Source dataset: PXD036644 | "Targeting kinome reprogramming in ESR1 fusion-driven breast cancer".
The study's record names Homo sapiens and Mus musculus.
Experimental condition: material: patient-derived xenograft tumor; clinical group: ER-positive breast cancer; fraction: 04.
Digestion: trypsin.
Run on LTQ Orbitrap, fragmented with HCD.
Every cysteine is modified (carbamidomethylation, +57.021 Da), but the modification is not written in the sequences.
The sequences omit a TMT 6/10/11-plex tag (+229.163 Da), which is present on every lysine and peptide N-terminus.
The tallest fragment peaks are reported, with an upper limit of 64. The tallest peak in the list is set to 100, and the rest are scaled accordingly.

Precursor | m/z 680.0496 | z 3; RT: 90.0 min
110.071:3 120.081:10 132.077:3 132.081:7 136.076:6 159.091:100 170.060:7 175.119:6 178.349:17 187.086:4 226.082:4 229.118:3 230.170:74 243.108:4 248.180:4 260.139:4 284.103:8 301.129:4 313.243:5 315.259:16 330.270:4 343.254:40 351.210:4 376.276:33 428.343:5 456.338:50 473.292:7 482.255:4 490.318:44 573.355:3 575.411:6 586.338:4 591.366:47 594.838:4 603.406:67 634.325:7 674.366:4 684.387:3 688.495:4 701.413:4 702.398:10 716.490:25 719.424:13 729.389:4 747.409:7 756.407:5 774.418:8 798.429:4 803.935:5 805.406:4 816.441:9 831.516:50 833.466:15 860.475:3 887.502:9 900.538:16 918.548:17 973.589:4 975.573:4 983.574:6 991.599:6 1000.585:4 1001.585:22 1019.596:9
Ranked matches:
1. IIFIDSTWNQTNK: high
Mods: only the fixed ones
Elemental formula: C88[13C]8H150N20[15N]2O26
Error: -1.5 ppm
Bonds covered: 12 of 12
Neutral mass: 2037.127 Da
Ions assigned: 120.08 = F immonium; 159.09 = W immonium; 229.12 = internal-ID; 230.17 = whole tag; 243.11 = internal-NQ; 301.13 = internal-WN; 315.26 = a1; 343.25 = b1; 351.21 = y4-H2O++; 376.28 = y1; 428.34 = a2; 456.34 = b2; 473.29 = y2-NH3; 490.32 = y2; 573.36 = y3-H2O; 575.41 = a3; 591.37 = y3; 603.41 = b3; 688.50 = a4; 701.41 = y4-H2O; 702.40 = y4-NH3; 716.49 = b4; 719.42 = y4; 816.44 = y5-NH3; 831.52 = b5; 833.47 = y5; 900.54 = b6-H2O; 918.55 = b6; 991.60 = a7; 1001.59 = b7-H2O; 1019.60 = b7